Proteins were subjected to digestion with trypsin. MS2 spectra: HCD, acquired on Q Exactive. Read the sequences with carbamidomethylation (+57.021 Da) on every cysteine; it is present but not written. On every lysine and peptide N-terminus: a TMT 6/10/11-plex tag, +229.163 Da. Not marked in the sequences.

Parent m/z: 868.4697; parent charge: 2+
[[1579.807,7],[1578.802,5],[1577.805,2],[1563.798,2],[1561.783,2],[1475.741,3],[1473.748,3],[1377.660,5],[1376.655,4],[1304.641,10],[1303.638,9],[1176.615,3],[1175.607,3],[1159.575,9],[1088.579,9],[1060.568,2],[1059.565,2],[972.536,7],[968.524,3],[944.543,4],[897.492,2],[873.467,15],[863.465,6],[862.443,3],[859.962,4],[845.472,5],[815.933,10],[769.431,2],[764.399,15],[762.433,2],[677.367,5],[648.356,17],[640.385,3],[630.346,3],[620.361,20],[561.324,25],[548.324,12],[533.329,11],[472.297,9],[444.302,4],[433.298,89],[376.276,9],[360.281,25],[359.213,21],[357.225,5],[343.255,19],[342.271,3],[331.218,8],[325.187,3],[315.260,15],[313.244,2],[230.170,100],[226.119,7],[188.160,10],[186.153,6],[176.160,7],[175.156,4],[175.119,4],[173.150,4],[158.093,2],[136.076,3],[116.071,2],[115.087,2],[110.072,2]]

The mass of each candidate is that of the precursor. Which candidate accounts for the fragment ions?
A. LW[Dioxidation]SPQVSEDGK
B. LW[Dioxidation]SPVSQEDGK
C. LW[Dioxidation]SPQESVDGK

Option A, LW[Dioxidation]SPQVSEDGK. Series b and y, matched ions: 15 for A, 11 for B and 11 for C.

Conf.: highly likely
Peak assignments: 230.170 whole tag, 433.298 y2, 561.324 b2, 620.361 a3, 343.255 b1, 648.356 b3, 315.260 a1, 873.467 b5, 764.399 y5, 548.324 y3, 533.329 a2, 1304.641 b9 13C, 376.276 y1, 1088.579 y8, 1303.638 b9, 226.119 internal-PQ, 972.536 b6, 863.465 y6, 845.472 a5, 1377.660 y10-NH3 13C, 677.367 y4, 944.543 a6, 1376.655 y10-NH3, 859.962 precursor-NH3^2, 1176.615 y9 13C, 325.187 internal-PQV, 630.346 b3-H2O, 1175.607 y9, 1060.568 b7 13C, 1059.565 b7